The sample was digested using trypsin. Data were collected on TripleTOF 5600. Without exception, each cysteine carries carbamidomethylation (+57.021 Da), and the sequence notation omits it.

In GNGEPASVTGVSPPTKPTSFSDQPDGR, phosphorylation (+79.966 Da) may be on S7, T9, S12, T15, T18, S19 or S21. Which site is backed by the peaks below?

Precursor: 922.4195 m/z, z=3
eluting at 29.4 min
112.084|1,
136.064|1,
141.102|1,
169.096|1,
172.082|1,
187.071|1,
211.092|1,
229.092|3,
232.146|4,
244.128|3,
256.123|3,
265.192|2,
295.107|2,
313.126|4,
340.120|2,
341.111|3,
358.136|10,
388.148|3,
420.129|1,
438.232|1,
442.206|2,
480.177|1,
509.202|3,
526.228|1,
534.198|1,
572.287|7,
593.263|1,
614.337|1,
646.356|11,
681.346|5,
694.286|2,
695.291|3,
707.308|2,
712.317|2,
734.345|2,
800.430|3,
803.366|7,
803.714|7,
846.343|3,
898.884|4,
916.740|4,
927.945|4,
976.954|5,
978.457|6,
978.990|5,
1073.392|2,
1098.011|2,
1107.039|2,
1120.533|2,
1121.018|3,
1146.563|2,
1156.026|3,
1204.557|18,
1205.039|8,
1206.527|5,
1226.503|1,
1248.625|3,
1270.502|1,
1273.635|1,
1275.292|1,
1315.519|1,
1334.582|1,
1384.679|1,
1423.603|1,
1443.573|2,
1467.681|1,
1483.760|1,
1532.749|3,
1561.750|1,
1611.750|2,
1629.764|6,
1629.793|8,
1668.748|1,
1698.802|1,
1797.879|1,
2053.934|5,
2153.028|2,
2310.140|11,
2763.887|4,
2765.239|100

S12 is the modified position, so the peptide reads GNGEPASVTGVS(+79.97)PPTKPTSFSDQPDGR. ion(s): y16^2+ at 898.884 and y18^2+ at 976.954 | fits: S12 | does not fit: T9. There is a fit between y14 at 1532.749 and y15 at 1629.793 and S12, and none between y14 at 1532.749 and y15 at 1629.793 and T15. Putting the modification on S12 matches y16^2+ at 898.884, y18^2+ at 976.954 and y19 at 2053.934; putting it on S7 does not.

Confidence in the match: confident, 98%
Fragment assignments:
- y5, 572.287
- y11, 1206.527
- y14, 1532.749
- y15, 1629.793
- y16^2+, 898.884
- y18^2+, 976.954
- y19, 2053.934
- y20, 2153.028
- y21^2+, 1120.533
- y22^2+, 1156.026
- y23^2+, 1204.557
- b3, 229.092
- b4, 358.136
- b6, 526.228
- b8, 712.317
- y15-H2O, 1611.750
- y16-H3PO4, 1698.802
- y17-H3PO4, 1797.879
- y18-H3PO4^2+, 927.945
- y19-H3PO4^2+, 978.457
- y22-H3PO4^2+, 1107.039
- y23-H3PO4, 2310.140
- y25-H3PO4^2+, 1248.625
- b4-H2O, 340.120
- b4-NH3, 341.111
- b6-NH3, 509.202
- b8-NH3, 695.291
- p-NH3^3+, 916.740
- p, 2765.239